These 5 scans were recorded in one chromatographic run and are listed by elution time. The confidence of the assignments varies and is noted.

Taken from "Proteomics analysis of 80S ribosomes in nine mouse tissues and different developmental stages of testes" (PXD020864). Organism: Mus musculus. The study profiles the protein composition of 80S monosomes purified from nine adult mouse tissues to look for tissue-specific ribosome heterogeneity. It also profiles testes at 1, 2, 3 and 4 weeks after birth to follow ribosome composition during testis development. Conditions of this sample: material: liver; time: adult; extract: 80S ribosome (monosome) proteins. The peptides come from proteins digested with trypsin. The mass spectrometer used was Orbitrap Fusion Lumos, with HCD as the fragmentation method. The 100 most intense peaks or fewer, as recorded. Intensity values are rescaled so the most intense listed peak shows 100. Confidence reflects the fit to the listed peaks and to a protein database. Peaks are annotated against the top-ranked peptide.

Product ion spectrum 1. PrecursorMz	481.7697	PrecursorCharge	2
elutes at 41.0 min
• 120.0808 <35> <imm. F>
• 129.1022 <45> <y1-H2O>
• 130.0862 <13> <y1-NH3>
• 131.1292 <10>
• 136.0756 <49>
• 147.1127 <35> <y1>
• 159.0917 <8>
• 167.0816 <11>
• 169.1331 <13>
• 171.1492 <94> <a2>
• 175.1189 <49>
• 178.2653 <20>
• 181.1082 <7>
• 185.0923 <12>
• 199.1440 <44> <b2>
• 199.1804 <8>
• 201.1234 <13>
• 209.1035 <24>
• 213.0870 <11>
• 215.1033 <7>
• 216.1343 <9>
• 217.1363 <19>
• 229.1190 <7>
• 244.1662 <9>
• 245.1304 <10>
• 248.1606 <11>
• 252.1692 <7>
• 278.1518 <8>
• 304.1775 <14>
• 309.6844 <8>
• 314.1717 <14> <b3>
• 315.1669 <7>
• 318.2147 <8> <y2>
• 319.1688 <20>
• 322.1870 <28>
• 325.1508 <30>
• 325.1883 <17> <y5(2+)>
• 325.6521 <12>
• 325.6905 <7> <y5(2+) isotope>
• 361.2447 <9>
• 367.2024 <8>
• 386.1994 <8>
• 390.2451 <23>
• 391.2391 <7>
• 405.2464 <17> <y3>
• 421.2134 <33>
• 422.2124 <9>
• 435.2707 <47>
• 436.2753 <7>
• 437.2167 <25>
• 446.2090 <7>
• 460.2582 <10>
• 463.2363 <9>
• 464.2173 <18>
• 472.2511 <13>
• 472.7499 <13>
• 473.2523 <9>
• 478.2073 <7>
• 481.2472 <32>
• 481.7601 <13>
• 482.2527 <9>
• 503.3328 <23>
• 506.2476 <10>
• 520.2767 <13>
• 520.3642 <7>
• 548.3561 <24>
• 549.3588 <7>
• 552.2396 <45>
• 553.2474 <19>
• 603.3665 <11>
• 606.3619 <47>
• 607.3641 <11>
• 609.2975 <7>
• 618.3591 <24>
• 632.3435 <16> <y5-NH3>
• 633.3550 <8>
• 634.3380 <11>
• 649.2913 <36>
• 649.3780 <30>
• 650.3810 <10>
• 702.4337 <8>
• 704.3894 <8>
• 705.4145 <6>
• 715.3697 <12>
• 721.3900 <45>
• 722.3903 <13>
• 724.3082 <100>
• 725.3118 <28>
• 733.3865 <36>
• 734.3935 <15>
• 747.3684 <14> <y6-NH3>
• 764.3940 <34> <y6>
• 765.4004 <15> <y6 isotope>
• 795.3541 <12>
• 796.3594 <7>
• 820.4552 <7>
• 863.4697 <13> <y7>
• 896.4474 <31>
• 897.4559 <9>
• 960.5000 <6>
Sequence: VVDPFSK(carb)K 90%
Calculated mass: 961.5233 Da; Precursor error: +1.6 ppm

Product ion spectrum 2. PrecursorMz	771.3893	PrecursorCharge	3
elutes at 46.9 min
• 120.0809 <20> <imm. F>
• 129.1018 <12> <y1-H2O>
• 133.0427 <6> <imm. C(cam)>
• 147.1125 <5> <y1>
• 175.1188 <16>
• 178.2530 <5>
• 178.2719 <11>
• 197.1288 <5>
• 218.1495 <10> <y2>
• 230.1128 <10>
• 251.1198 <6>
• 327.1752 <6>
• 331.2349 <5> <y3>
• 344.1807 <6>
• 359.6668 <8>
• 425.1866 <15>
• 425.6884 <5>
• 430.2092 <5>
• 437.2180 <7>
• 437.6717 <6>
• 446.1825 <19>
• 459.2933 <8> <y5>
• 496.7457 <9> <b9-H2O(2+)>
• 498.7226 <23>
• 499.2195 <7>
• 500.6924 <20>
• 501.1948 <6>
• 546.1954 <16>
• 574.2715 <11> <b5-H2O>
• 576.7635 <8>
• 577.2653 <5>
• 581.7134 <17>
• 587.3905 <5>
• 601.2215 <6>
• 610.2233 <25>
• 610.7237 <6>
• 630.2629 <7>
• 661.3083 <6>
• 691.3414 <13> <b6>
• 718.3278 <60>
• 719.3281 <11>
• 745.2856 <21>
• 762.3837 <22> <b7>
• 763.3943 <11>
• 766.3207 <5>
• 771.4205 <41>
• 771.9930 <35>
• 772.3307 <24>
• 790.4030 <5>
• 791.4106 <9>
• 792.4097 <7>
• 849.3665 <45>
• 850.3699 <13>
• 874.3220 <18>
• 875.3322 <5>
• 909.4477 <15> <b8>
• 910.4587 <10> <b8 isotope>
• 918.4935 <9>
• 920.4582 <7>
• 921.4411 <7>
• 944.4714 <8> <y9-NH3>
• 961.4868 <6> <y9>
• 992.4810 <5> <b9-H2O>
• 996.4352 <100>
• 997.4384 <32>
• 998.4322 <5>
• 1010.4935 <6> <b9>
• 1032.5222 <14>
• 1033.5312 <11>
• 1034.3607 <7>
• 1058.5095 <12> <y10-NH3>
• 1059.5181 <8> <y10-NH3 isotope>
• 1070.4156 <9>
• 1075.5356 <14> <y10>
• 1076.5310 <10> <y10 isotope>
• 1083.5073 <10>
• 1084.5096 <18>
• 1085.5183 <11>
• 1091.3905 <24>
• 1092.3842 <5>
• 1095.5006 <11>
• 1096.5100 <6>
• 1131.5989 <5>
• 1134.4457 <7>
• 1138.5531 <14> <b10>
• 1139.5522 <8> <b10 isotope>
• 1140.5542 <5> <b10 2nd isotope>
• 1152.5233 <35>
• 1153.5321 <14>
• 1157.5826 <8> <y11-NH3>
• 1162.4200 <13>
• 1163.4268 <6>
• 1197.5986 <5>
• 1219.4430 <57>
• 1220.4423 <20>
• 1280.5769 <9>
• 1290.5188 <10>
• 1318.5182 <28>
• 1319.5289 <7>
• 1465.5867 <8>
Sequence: KTC(cam)TTVAFTQVNSEDK(carb)GALAK 80%

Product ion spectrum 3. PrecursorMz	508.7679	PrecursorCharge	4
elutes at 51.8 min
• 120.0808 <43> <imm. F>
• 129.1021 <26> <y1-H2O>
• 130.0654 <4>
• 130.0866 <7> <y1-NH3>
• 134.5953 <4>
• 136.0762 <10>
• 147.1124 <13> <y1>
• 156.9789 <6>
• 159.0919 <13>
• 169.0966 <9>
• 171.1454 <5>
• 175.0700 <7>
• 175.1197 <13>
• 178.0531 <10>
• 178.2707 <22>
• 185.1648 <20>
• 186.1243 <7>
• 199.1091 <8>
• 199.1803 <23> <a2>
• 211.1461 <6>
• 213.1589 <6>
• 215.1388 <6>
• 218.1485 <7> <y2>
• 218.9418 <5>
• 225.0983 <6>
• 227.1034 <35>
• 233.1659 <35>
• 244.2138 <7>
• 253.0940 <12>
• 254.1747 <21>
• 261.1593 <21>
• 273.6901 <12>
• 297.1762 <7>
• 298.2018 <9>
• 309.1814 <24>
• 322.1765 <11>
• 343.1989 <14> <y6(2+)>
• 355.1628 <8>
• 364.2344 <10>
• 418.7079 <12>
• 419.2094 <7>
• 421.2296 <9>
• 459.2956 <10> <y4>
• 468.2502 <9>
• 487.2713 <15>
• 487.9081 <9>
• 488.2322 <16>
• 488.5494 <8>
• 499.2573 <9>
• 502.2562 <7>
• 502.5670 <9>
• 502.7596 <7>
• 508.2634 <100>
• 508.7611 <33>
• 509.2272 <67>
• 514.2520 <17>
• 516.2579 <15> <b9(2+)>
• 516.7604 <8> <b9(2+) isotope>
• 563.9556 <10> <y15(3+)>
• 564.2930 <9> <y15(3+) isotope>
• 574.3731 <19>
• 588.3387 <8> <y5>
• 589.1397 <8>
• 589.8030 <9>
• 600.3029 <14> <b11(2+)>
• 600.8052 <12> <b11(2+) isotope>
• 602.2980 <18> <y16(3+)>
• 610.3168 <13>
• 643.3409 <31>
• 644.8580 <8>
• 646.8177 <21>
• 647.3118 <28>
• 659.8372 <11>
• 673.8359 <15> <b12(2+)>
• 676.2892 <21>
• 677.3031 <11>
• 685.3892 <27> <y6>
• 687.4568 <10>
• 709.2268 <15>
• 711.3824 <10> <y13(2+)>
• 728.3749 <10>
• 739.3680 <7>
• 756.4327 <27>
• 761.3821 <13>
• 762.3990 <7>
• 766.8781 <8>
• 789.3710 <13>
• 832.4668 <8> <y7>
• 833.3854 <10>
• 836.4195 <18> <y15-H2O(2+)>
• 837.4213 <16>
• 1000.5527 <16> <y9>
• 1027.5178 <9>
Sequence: LIDHMVQGHPAFPELQAK with an M+1 precursor 99%
Calculated mass: 2030.0408 Da

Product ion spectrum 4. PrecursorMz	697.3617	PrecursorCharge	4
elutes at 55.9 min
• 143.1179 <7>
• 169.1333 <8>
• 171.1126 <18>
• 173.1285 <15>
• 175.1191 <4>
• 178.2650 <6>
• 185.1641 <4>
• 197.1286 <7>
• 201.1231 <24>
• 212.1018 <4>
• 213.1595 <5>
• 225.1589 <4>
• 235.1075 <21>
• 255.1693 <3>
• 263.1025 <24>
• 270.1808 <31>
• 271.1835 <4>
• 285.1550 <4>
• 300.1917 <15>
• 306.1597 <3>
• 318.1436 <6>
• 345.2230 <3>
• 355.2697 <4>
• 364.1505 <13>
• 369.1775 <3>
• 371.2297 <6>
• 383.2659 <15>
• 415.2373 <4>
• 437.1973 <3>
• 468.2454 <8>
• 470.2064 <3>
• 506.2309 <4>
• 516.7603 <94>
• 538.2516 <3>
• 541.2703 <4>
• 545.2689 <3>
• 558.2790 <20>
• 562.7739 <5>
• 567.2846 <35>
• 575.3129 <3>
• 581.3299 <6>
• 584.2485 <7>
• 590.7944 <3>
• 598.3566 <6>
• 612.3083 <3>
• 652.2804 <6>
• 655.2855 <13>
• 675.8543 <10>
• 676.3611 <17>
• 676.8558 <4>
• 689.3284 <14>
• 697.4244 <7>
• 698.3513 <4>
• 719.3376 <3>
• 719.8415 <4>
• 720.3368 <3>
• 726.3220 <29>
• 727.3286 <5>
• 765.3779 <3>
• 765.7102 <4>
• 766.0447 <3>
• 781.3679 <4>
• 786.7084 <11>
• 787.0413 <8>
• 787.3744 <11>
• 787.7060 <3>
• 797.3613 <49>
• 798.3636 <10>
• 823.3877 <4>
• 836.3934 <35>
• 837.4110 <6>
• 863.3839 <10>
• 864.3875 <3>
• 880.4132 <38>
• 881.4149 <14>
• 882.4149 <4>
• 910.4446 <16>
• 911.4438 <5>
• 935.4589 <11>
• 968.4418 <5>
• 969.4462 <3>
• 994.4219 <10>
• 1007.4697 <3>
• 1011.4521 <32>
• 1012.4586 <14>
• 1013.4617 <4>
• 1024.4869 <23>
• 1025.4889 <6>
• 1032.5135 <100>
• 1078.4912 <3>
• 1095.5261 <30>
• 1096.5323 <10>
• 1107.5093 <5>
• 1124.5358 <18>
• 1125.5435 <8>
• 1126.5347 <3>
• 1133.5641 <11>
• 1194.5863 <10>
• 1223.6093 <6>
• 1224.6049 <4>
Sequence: no reliable match

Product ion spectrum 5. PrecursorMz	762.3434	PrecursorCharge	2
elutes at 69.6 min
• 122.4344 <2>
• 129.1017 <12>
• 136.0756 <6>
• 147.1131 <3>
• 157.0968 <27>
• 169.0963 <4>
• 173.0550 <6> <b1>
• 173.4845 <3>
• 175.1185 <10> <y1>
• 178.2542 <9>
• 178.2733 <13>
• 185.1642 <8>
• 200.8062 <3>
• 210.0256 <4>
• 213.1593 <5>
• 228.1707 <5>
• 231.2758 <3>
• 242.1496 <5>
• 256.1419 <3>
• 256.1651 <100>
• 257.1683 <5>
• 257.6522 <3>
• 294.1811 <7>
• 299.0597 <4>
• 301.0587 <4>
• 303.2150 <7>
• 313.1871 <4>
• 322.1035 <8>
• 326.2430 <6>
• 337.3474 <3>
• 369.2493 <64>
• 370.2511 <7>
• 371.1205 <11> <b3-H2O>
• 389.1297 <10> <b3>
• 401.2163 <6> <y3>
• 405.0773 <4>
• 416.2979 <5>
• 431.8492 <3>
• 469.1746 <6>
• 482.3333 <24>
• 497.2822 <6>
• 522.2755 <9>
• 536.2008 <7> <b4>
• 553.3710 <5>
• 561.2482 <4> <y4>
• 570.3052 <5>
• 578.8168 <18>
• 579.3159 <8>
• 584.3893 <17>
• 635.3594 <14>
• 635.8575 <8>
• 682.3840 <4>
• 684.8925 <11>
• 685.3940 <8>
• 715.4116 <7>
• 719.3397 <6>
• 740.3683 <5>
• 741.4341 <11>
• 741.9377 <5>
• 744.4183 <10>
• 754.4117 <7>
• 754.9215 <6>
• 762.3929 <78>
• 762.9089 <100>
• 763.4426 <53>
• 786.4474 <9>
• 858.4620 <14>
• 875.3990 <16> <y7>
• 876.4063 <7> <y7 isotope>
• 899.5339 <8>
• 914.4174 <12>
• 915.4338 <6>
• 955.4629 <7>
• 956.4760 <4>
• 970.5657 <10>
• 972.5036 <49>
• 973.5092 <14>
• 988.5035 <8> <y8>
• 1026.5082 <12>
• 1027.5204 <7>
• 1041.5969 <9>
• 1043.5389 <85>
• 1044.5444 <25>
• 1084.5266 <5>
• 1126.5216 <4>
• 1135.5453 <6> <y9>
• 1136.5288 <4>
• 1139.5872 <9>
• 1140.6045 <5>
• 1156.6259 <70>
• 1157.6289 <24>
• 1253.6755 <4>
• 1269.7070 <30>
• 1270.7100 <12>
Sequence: (carb)-ESEFLLNSC(cam)PER 40%